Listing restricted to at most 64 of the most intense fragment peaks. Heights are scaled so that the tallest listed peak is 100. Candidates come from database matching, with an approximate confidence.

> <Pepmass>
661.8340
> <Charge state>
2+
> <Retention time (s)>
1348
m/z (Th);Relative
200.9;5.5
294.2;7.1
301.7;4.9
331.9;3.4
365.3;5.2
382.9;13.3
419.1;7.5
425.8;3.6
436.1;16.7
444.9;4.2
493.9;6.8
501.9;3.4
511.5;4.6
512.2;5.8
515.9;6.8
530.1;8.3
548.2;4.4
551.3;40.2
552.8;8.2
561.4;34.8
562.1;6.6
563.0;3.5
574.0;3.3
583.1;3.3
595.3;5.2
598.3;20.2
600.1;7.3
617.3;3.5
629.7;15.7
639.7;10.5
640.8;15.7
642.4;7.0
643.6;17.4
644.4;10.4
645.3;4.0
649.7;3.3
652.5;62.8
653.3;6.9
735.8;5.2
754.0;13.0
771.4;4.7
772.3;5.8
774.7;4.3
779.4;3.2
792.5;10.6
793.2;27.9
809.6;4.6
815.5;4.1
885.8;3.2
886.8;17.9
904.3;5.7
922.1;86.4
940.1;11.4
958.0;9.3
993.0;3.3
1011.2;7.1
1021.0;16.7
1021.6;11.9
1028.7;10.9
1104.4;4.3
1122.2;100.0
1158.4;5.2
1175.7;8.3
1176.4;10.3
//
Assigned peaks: 294.2: y2 +M(+15.99)K, 436.1: y4 +AA, 551.3: y5 +N(+0.98), 793.2: y7 +EI, 922.1: y8 +E, 1021.6: y9 +V, 1122.2: y10 +T, 561.4: y10^2, 200.9: b2 +TV, 530.1: b5 +TVE, 772.3: b7 +EI, 1176.4: b11, 419.1: y4-NH3, 904.3: y8-H2O, 1104.4: y10-H2O, 552.8: y10-H2O^2, 382.9: b4-H2O, 512.2: b5-H2O, 1011.2: b10-H2O, 1158.4: b11-H2O, 652.5: precursor-H2O^2
Proposed sequence: TVTVEEIN(+0.98)AAM(+15.99)K - 99%
Modifications: deamidation on N8 and oxidation on M11
Calculated mass: 1321.6435 Da
Precursor mass error: +7.5 ppm
Explained intensity: 60%
Bonds covered: 8 of 11
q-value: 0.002
Protein: Glyceraldehyde-3-phosphate dehydrogenase (C8U37_105161, A0A2T5IN64)
Position in protein: 252-263
Neutral mass: 1321.653 Da
Order not fixed by the main ion series: T1-V2, E6-I7

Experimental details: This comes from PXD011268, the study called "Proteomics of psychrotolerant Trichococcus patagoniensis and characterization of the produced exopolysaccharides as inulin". Source organism: Trichococcus patagoniensis. Sample conditions: strain: DSM 18806T; material: cells; treatment: growth at 0 °C; extract: French press lysate, in-gel tryptic digest; fraction: gel slice c. Proteins were digested with trypsin. Instrument: LTQ Orbitrap (fragmentation by CID). Fragment m/z values are accurate only to about 0.5.